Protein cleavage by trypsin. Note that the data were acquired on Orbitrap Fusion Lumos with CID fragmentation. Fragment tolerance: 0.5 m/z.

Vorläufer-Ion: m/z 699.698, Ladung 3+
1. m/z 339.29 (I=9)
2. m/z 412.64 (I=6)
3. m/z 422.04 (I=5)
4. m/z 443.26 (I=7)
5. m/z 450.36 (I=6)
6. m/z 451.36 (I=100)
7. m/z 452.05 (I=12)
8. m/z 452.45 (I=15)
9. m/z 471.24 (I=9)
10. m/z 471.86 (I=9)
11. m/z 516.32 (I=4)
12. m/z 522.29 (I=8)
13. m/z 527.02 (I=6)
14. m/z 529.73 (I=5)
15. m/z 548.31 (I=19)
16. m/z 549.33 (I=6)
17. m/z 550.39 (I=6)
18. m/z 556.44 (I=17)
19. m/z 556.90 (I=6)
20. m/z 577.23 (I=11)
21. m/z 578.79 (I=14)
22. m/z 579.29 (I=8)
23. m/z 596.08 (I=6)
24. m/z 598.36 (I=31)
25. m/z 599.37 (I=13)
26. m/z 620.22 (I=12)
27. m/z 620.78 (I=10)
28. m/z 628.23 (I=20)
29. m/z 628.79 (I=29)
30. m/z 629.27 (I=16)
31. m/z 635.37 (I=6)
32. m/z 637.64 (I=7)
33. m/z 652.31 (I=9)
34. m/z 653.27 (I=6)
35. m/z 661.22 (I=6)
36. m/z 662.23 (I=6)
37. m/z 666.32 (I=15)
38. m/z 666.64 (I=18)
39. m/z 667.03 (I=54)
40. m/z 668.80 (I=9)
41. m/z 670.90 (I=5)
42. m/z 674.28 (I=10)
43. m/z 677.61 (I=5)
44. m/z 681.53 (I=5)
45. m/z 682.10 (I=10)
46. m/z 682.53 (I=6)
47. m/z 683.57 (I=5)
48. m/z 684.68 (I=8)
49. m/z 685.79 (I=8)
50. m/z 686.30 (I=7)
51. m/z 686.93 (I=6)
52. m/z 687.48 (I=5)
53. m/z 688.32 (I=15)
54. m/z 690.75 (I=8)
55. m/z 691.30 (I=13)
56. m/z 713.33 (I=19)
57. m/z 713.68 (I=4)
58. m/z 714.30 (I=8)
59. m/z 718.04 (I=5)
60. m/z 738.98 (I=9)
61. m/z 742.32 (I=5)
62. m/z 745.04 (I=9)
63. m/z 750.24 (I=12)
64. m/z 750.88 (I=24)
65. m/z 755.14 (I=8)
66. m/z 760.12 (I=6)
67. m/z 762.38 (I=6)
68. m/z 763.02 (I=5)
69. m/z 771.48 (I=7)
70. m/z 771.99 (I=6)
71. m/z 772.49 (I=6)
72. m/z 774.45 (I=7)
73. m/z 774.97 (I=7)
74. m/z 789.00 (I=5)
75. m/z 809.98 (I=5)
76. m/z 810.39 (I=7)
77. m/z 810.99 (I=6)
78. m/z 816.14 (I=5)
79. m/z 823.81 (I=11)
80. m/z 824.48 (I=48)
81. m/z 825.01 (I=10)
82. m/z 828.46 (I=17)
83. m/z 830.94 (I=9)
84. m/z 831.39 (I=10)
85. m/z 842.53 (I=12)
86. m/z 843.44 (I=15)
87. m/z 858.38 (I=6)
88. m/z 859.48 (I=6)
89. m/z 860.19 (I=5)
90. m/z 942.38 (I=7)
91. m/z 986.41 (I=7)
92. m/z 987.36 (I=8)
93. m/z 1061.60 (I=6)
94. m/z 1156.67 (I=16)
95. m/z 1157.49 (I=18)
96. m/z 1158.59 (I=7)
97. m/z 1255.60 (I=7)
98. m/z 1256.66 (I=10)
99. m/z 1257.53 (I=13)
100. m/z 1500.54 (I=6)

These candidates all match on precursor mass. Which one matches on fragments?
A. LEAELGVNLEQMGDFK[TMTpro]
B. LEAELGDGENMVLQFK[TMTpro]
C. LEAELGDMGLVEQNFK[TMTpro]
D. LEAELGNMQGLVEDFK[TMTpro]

It is D, LEAELGNMQGLVEDFK[TMTpro]. How many b and y ions match? 7 for A, 6 for B, 9 for C and 15 for D.

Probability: 99%
Ions assigned: [(451.36, "y1"), (598.36, "y2"), (713.33, "y3"), (842.53, "y4"), (620.78, "y8^2"), (685.79, "y9^2"), (771.48, "y11^2"), (443.26, "b4"), (556.44, "b5"), (858.38, "b8"), (986.41, "b9"), (522.29, "b10^2"), (1156.67, "b11"), (578.79, "b11^2"), (1255.60, "b12"), (628.79, "b12^2"), (823.81, "b15^2"), (599.37, "y2 isotope")]